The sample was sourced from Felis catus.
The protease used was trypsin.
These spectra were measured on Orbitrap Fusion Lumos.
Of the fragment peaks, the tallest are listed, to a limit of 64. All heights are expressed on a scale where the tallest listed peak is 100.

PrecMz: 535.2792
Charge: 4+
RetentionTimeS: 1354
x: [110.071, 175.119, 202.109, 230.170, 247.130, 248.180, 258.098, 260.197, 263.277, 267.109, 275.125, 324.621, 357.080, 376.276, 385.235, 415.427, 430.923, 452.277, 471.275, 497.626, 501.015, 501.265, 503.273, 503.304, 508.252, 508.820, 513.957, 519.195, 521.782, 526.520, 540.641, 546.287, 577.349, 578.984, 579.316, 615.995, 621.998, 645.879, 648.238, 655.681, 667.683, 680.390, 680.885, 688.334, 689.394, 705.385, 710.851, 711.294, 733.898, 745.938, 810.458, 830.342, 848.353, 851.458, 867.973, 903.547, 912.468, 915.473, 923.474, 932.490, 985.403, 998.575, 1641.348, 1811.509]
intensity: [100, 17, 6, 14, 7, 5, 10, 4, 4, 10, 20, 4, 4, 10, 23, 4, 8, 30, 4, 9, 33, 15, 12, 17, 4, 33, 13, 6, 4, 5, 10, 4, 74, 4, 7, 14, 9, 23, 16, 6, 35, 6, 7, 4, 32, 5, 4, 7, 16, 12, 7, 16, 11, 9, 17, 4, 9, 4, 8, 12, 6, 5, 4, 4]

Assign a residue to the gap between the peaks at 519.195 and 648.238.
The two peaks differ by 129.043; this matches glutamate (E), residue mass 129.043.

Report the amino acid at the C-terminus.
Arginine, R.

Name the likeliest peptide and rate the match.
HHEDEISHHIK[TMT6plex]EIER - 0.99

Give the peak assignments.
110.071 (immonium H), 175.119 (y1), 230.170 (cleaved tag), 247.130 (a2), 267.109 (int. HE), 275.125 (b2), 324.621 (b5++), 385.235 (y7+++), 430.923 (y8+++), 452.277 (y5++), 497.626 (y10+++), 501.015 (y14++++), 501.265 (y14++++ M+1), 508.820 (y6++), 519.195 (b4), 540.641 (y11+++), 546.287 (y4), 577.349 (y7++), 578.984 (y12+++), 579.316 (y12+++ M+1), 621.998 (y13+++), 645.879 (y8++), 648.238 (b5), 667.683 (y14+++), 680.390 (y9-H2O++), 680.885 (y9-NH3++), 689.394 (y9++), 745.938 (y10++), 810.458 (y11++), 830.342 (b7-H2O), 848.353 (b7), 867.973 (y12++), 903.547 (y5), 932.490 (y13++)